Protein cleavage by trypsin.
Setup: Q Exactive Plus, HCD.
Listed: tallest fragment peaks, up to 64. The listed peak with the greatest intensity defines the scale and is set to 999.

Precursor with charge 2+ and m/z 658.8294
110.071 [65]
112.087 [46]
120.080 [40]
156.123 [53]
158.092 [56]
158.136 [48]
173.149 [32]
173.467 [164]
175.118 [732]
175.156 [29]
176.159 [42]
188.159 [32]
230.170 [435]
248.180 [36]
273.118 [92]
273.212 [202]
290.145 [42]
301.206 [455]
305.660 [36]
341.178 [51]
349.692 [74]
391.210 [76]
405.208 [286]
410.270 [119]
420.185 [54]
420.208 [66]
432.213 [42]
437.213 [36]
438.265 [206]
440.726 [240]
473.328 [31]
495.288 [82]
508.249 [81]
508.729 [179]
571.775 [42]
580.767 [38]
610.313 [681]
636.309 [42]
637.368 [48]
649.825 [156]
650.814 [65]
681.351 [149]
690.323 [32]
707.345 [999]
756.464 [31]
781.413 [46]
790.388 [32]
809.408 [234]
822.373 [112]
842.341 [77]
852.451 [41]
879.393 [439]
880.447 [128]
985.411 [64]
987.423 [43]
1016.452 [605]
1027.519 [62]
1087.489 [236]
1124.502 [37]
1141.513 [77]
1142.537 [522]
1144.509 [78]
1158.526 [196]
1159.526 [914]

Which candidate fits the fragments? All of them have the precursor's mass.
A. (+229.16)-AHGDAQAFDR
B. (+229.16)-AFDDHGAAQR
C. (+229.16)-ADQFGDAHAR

Candidate A, (+229.16)-AHGDAQAFDR. Ion matches (b and y): 23 for A, 6 for B and 6 for C.

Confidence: confident
Ions assigned: y_1 (175.118), y_2 (290.145), y_3 (437.213), y_4 (508.249), y_5 (636.309), y_6 (707.345), y_7 (822.373), y_8 (879.393), y_9 (1016.452), y_9^2 (508.729), b_1 (301.206), b_2 (438.265), b_3 (495.288), b_4 (610.313), b_5 (681.351), b_5^2 (341.178), b_6 (809.408), b_6^2 (405.208), b_7 (880.447), b_7^2 (440.726), b_8 (1027.519), b_9 (1142.537), b_9^2 (571.775), y_1-NH3 (158.092), y_2-NH3 (273.118), y_3-NH3 (420.185), y_6-NH3 (690.323), b_7-NH3^2 (432.213), a_1 (273.212), a_2 (410.270), a_6 (781.413), a_7 (852.451), prec-H2O^2 (649.825), imm H (110.071), imm R-NH3 (112.087), imm F (120.080), intact tag (230.170)